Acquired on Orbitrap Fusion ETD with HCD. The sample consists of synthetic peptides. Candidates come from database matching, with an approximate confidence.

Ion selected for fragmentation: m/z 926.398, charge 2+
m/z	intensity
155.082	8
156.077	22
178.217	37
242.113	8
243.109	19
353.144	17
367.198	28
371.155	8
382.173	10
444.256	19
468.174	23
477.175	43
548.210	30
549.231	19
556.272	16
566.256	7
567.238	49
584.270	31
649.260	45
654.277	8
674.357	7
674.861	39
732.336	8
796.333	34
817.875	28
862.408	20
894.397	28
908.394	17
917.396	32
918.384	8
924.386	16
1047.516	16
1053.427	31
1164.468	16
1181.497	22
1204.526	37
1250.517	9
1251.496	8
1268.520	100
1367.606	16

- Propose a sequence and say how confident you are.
  GPSENVSQEQFTASM[Oxidation]SH
Probability: 0.99

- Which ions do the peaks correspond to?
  [(155.08, "b2"), (156.08, "y1"), (242.11, "b3"), (243.11, "y2"), (353.14, "b4-H2O"), (371.16, "b4"), (468.17, "b5-NH3"), (477.18, "y4"), (548.21, "y5"), (556.27, "a6"), (566.26, "b6-H2O"), (567.24, "b6-NH3"), (584.27, "b6"), (649.26, "y6"), (654.28, "b7-NH3"), (732.34, "y7-CH4SO"), (796.33, "y7"), (894.40, "prec-CH4SO++"), (917.40, "prec-H2O++"), (924.39, "y8"), (1053.43, "y9"), (1164.47, "y10-NH3"), (1181.50, "y10"), (1204.53, "y11-CH4SO"), (1250.52, "y11-H2O"), (1251.50, "y11-NH3"), (1268.52, "y11")]